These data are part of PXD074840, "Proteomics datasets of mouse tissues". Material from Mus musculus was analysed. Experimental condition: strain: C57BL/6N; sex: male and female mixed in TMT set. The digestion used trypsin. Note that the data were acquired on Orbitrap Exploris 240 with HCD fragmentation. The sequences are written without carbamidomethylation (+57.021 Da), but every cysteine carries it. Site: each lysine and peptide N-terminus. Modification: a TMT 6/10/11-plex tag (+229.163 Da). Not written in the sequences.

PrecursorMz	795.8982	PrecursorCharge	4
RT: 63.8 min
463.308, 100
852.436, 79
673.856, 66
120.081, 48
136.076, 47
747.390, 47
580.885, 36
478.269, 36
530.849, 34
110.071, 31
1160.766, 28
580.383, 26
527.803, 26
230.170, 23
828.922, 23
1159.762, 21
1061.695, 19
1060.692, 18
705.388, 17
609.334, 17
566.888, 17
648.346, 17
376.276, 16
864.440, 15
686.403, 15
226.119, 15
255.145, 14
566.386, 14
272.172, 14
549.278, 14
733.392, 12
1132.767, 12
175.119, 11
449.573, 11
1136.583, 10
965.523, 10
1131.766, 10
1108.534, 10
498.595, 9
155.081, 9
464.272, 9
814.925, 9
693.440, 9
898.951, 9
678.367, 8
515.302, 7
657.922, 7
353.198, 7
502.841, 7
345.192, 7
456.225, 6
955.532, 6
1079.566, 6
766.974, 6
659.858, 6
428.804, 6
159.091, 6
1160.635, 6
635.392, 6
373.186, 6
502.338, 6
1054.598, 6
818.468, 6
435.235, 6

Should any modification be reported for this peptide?
The answer is no.

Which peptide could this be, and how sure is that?
RFGDIHVYEFYASTEGNIGFVNYPR
Certainty: 0.99

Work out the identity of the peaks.
175.12 = y1, 272.17 = y2, 435.24 = y3, 549.28 = y4, 648.35 = y5, 852.44 = y7, 965.52 = y8, 1079.57 = y9, 1136.58 = y10, 705.39 = b4, 353.20 = b4^2, 818.47 = b5, 955.53 = b6, 478.27 = b6^2, 1054.60 = b7, 527.80 = b7^2, 609.33 = b8^2, 673.86 = b9^2, 449.57 = b9^3, 747.39 = b10^2, 498.60 = b10^3, 828.92 = b11^2, 864.44 = b12^2, 1108.53 = b17^2, 255.15 = y2-NH3, 898.95 = b13-H2O^2, 110.07 = immonium H, 120.08 = immonium F, 136.08 = immonium Y, 230.17 = intact tag

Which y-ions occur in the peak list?
y1, y2, y3, y4, y5, y7, y8, y9 and y10.

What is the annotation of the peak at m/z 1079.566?
m/z 1079.566, ion y9, the last 9 residues (NIGFVNYPR), charge 1+.

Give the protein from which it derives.
Long-chain fatty acid transport protein 2 (Slc27a2, O35488), residues 352 to 376.